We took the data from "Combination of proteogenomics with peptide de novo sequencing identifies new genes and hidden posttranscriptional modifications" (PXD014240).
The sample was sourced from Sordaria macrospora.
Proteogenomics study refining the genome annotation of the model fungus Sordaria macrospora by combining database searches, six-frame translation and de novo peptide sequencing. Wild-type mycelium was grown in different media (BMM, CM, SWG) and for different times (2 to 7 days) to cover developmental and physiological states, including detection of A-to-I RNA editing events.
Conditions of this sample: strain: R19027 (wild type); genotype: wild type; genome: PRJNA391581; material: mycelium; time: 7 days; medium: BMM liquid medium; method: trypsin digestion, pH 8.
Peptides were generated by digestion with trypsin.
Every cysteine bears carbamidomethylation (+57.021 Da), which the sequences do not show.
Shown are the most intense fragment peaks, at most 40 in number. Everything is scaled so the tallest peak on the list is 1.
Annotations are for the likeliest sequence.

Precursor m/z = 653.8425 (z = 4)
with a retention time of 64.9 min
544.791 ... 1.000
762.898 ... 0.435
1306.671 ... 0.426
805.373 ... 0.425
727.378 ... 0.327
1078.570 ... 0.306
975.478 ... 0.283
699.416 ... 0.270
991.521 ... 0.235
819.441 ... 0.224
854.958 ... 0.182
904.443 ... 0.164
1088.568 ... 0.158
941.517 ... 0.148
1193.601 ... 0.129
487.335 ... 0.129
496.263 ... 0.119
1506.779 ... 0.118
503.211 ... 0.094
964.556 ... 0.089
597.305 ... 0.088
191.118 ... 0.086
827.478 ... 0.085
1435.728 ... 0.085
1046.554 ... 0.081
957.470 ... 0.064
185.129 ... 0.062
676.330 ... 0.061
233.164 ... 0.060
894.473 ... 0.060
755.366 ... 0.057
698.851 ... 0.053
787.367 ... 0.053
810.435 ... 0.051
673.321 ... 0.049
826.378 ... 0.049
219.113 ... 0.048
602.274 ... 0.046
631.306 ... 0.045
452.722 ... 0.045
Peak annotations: 487.335 y_4, 699.416 y_6 +PD, 827.478 y_7 +Q, 941.517 y_8 +N, 1078.570 y_9 +H, 1193.601 y_10 +D, 597.305 y_10²⁺, 727.378 y_12²⁺ +FI, 762.898 y_13²⁺ +A, 819.441 y_14²⁺ +L, 854.958 y_15²⁺ +A, 676.330 b_6, 805.373 b_7 +E, 904.443 b_8 +V, 452.722 b_8²⁺, 975.478 b_9 +A, 1088.568 b_10 +L, 544.791 b_10²⁺, 1306.671 b_12 +AF, 957.470 b_17²⁺, 1435.728 y_12-H2O, 1506.779 y_13-H2O, 787.367 b_7-H2O, 185.129 int(AL), 191.118 int(AF-CO), 219.113 int(AF), 503.211 int(PFEE), 673.321 int(PFEEVA)
Peptide: SSKPFEEVALAFIDHNQPDALRK - 99%
PTMs: none
Formula: C117H182N32O36
Mass error: +0.6 ppm
Bonds covered: 13 of 22
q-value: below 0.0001
Protein: Pep3/Vps18/deep orange domain-containing protein (SMACR_05357, A0A8S8ZDY3)
Protein positions: 456-478
Species: Sordaria macrospora